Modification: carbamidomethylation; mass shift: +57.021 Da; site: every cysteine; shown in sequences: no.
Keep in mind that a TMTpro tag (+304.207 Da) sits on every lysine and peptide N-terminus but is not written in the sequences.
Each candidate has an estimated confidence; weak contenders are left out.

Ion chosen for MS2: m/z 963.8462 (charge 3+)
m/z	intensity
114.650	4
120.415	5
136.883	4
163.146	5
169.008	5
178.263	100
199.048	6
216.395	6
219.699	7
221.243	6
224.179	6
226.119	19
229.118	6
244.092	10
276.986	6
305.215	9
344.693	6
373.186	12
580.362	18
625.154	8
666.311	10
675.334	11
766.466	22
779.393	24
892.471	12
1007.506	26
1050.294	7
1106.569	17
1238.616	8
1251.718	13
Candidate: DMDLIDVNEAFAPQFLSVQ[Deamidated]K
Reliability: 90%
Other possibilities: n/a
Mods: deamidation on Q19 | Formula: C118[13C]14H207N25[15N]4O40S | Monoisotopic mass: 2888.5127 Da | Error: +1.4 ppm | Matched intensity: 41% | Cleavages seen: 8 of 19 | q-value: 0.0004 | Precursor neutral mass: 2888.517 Da | Residues the ladder does not order: D1-D3, N8-A12, P13-L16, S17-V18, Q19-K20
Assignments: cleaved tag at 305.215, int. PQF at 373.186, y2+ at 580.362, b3+ at 666.311, y4+ at 766.466, b4+ at 779.393, b5+ at 892.471, b6+ at 1007.506, b7+ at 1106.569, y8+ at 1251.718

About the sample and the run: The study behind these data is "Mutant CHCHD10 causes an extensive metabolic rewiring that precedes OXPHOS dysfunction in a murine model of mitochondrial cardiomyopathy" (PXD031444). The sample was prepared from Mus musculus. Recorded for this sample: material: heart. Digestion of the proteins employed trypsin. These are HCD spectra acquired on Orbitrap Fusion Lumos.